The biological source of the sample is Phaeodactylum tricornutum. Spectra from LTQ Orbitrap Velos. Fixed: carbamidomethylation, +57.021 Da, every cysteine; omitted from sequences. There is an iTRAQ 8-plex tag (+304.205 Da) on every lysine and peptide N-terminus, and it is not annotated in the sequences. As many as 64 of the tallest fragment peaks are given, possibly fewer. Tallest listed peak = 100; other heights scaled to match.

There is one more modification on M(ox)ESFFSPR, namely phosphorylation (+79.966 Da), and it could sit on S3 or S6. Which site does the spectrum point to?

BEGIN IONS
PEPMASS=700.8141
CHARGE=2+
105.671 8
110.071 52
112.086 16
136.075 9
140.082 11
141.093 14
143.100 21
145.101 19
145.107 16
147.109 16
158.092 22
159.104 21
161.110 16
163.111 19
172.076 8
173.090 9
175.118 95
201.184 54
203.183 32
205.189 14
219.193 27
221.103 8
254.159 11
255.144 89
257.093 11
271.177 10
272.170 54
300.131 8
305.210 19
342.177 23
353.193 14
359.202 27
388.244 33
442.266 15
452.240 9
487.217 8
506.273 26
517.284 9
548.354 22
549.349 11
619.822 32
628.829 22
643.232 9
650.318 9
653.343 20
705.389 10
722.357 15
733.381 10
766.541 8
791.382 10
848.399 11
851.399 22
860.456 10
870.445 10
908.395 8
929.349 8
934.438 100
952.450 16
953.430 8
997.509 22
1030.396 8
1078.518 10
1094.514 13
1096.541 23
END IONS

Localized to S3: M(ox)ES(ph)FFSPR. A fit to y3 at 359.202, y4 at 506.273 and y5 at 653.343 is obtained with S3 and not with S6.

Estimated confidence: 99%
Fragment annotation: 175.12 y1, 272.17 y2, 359.20 y3, 506.27 y4, 653.34 y5, 452.24 b1, 158.09 y1-NH3, 254.16 y2-H2O, 255.14 y2-NH3, 342.18 y3-NH3, 722.36 y6-H3PO4, 851.40 y7-H3PO4, 517.28 b2-CH4SO, 650.32 b3-H3PO4, 112.09 R-NH3 immonium, 305.21 tag ion